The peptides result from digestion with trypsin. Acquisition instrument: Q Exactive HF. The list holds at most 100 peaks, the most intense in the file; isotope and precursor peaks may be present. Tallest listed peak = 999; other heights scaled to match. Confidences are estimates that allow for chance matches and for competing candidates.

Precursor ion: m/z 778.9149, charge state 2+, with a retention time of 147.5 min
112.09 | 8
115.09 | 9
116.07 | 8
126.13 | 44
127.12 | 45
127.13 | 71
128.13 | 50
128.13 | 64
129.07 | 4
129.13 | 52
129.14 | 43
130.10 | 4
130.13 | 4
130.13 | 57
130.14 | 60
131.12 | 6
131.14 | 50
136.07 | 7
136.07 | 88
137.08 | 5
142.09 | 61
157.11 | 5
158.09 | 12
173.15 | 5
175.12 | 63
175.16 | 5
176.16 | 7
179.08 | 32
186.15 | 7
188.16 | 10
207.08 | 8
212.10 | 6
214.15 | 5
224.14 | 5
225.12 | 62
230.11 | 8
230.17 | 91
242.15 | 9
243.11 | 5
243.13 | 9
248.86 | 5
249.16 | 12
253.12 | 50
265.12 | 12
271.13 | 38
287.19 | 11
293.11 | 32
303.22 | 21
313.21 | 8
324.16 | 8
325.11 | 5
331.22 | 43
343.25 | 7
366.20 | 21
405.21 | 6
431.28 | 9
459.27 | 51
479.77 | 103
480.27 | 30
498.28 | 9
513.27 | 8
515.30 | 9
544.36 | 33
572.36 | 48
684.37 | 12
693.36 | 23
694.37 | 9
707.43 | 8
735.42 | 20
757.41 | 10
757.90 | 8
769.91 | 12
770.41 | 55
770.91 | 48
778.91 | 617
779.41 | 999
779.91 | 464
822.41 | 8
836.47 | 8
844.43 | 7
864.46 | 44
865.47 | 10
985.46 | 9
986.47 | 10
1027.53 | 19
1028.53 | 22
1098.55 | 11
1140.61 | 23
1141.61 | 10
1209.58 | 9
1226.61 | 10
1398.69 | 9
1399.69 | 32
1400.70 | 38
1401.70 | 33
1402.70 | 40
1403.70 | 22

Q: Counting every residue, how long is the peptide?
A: The peptide has 10 residues.

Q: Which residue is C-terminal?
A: R (arginine).

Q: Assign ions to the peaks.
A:
ion	m/z
y1+ +R	175.12
y5+	693.36
y6+ +E	822.41
y7+ +Y	985.46
y8+ +L	1098.55
y9+ +Q	1226.61
b1+ +[+229.1629]-T	331.22
b2+ +Q	459.27
b3+ +L	572.36
b4+ +Y	735.42
b5+ +E	864.46
b6+ +Y	1027.53
b7+ +L	1140.61
y1-H2O+	157.11
y1-NH3+	158.09
y4-NH3+	513.27
y9-NH3+	1209.58
a1+	303.22
a2+	431.28
a3+	544.36
a4+	707.43
a5+	836.47
precursor-H2O++	769.91
precursor-NH3++	770.41
precursor++	778.91
internal QL-CO	214.15
internal QL	242.15
internal QN	243.11
internal YE-CO	265.12
internal YE	293.11
internal QLY	405.21
R-NH3 immonium	112.09
Y immonium	136.07
intact tag	230.17
reporter ion	126.13
reporter ion	127.12
reporter ion	127.13
reporter ion	128.13
reporter ion	128.13
reporter ion	129.13
reporter ion	129.14
reporter ion	130.13
reporter ion	130.13
reporter ion	130.14
reporter ion	131.14
Y immonium M+1	137.08
y5+ M+1	694.37
precursor-NH3++ M+1	770.91
precursor++ M+1	779.41
precursor++ M+2	779.91
b5+ M+1	865.47
y7+ M+1	986.47
b6+ M+1	1028.53
b7+ M+1	1141.61

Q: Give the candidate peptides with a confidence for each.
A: [+229.1629]-TQLYEYLQNR - 0.99

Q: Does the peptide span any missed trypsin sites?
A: The peptide contains none.

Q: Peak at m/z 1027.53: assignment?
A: At m/z 1027.53 the ion is b6+, which denotes the first 6 residues (TQLYEY), charge 1+.

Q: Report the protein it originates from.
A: Nucleolar protein 58 (Nop58, Q6DFW4, Mus musculus), residues 269 to 278 (other genes whose proteins hold it: 1).

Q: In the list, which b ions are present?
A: b1, b2, b3, b4, b5, b6 and b7.